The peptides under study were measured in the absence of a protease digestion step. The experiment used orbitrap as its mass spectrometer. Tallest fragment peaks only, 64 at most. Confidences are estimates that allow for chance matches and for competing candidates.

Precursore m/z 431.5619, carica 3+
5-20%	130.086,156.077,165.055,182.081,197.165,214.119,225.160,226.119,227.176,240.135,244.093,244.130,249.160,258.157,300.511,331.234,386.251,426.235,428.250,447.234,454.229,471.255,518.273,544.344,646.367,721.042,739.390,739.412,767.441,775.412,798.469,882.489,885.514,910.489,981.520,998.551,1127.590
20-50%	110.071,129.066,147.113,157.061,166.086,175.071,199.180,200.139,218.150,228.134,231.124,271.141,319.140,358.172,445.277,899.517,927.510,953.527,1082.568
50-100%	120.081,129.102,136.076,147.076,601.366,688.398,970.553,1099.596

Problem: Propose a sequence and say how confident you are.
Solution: RTKQQREAEF (high)

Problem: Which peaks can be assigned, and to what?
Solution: a9+ (1099.596), F immonium (120.081), a8+ (970.553), a7+ (899.517), y1+ (166.086), b7+ (927.510), b6+ (798.469), b8+ (998.551), b9+ (1127.590), b8-NH3+ (981.520), b7-NH3+ (910.489), b2+ (258.157), b3+ (386.251)
Probable second peptide in the scan: KLIYEKAKHY (3+), giving y1+ (182.081), y2+ (319.140), y3+ (447.234), y4+ (518.273), y5+ (646.367), y6+ (775.412)